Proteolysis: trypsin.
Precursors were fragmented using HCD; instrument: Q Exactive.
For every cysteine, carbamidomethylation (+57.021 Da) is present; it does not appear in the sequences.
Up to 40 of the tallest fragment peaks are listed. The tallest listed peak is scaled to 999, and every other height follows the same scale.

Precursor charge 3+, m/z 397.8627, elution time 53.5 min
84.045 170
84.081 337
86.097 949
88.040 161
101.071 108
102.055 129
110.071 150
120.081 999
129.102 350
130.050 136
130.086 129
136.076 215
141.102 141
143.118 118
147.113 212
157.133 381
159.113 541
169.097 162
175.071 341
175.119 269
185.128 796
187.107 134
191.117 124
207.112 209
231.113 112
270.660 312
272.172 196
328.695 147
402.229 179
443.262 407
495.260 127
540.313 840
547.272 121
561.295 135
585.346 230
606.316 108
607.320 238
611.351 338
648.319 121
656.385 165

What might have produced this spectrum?
DSGEFAGQKPR
Estimated confidence: 0.99

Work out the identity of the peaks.
imm F = 120.081, a2 = 175.071, imm K-NH3 = 84.081, y1 = 175.119, y5 = 585.346, y2 = 272.172, y7(2+) = 402.229, imm E-H2O = 84.045, y6 = 656.385, a1 = 88.040, y6(2+) = 328.695, imm E = 102.055, y9(2+) = 495.260, imm Q = 101.071

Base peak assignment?
Assignment for m/z 120.081: imm F, i.e. the immonium ion of phenylalanine.

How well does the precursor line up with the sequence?
Referenced to the computed m/z of 397.8633, the error is -1.4 ppm.